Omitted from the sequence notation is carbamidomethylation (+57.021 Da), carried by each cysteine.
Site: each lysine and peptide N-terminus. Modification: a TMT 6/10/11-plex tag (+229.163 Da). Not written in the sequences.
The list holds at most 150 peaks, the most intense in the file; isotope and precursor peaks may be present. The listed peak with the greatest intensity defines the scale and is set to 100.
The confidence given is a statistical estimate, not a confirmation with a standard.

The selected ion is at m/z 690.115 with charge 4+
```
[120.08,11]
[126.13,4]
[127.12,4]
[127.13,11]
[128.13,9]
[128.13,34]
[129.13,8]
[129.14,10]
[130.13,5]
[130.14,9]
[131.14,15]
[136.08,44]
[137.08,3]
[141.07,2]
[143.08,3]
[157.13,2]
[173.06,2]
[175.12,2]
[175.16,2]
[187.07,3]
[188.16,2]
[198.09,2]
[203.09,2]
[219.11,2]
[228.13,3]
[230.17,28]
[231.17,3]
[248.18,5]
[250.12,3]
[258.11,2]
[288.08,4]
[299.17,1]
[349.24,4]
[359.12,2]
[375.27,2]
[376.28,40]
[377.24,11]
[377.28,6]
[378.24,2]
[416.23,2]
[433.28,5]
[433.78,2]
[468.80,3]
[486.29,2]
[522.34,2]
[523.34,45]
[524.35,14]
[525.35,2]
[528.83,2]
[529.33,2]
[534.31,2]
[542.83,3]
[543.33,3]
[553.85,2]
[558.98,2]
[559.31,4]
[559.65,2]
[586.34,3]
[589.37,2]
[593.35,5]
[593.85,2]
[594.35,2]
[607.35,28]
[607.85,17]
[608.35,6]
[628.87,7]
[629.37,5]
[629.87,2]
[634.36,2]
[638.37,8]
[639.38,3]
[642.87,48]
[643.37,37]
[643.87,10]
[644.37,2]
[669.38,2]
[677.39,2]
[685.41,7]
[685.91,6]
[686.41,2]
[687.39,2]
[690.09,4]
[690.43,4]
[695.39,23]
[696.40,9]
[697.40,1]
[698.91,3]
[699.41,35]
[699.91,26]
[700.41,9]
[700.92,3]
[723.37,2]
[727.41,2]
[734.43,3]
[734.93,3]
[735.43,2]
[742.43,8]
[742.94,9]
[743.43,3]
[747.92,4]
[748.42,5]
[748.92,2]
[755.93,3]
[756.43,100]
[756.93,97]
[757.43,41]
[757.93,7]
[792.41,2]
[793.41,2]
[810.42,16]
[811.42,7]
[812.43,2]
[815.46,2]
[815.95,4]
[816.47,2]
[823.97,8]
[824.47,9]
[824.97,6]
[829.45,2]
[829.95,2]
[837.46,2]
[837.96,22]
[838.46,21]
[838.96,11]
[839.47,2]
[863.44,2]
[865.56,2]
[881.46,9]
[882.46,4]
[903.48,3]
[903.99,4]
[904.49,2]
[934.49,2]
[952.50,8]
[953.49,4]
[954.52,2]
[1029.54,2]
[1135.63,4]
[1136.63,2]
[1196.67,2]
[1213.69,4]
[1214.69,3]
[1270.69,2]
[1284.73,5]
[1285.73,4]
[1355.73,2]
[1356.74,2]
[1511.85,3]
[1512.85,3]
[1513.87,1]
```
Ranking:
* FPNRLNLEAINYMAADGDFK [99%]
Modifications: only the fixed ones
Explained intensity: 84%
Bonds covered: 15 of 19
Protein: Galectin-1 (LGALS1, P09382)
Location: 109-128
Labelled peaks: immonium F = 120.08 | reporter ion = 126.13 | reporter ion = 127.12 | reporter ion = 127.13 | reporter ion = 128.13 | reporter ion = 128.13 | reporter ion = 129.13 | reporter ion = 129.14 | reporter ion = 130.13 | reporter ion = 130.14 | reporter ion = 131.14 | immonium Y = 136.08 | immonium Y isotope = 137.08 | internal-AA = 143.08 | internal-DG = 173.06 | internal-AD = 187.07 | internal-MA = 203.09 | internal-LN = 228.13 | whole tag = 230.17 | whole tag isotope = 231.17 | internal-AAD = 258.11 | internal-DGD = 288.08 | internal-AIN = 299.17 | a1 = 349.24 | internal-ADGD = 359.12 | y1 = 376.28 | b1 = 377.24 | y1 isotope = 377.28 | b1 isotope = 378.24 | b6 2+ = 486.29 | y2 = 523.34 | y2 isotope = 524.35 | y2 2nd isotope = 525.35 | b7-NH3 2+ = 534.31 | b7 2+ = 542.83 | b7 2+ isotope = 543.33 | b8 2+ = 607.35 | b8 2+ isotope = 607.85 | b8 2+ 2nd isotope = 608.35 | b9-NH3 2+ = 634.36 | y3 = 638.37 | y3 isotope = 639.38 | b9 2+ = 642.87 | b9 2+ isotope = 643.37 | b9 2+ 2nd isotope = 643.87 | b9 2+ 3rd isotope = 644.37 | y4-H2O = 677.39 | y4 = 695.39 | y4 isotope = 696.40 | y4 2nd isotope = 697.40 | b10 2+ = 699.41 | b10 2+ isotope = 699.91 | b10 2+ 2nd isotope = 700.41 | b10 2+ 3rd isotope = 700.92 | b4-NH3 = 727.41 | b11-NH3 2+ = 747.92 | b11-NH3 2+ isotope = 748.42 | b11-NH3 2+ 2nd isotope = 748.92 | b11 2+ = 756.43 | b11 2+ isotope = 756.93 | b11 2+ 2nd isotope = 757.43 | b11 2+ 3rd isotope = 757.93 | y5-H2O = 792.41 | y5-H2O isotope = 793.41 | y5 = 810.42 | y5 isotope = 811.42 | y5 2nd isotope = 812.43 | b12-NH3 2+ = 829.45 | b12-NH3 2+ isotope = 829.95 | b12 2+ = 837.96 | b12 2+ isotope = 838.46 | b12 2+ 2nd isotope = 838.96 | b12 2+ 3rd isotope = 839.47 | y6-H2O = 863.44 | y6 = 881.46 | y6 isotope = 882.46 | b13 2+ = 903.48 | b13 2+ isotope = 903.99 | b13 2+ 2nd isotope = 904.49 | y7-H2O = 934.49 | y7 = 952.50 | y7 isotope = 953.49 | b8-NH3 = 1196.67 | b8 = 1213.69 | b8 isotope = 1214.69 | b9 = 1284.73 | b9 isotope = 1285.73 | b11 = 1511.85 | b11 isotope = 1512.85

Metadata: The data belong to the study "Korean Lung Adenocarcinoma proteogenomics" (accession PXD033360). Species of origin: Homo sapiens. The sample: material: lung tissue; clinical group: never-smoker lung adenocarcinoma without EGFR or ALK alteration; extract: tryptic peptides, high-pH reversed-phase fraction, global proteome; fraction: 11. Protease: trypsin. Mass spectrometer Q Exactive, fragmentation HCD.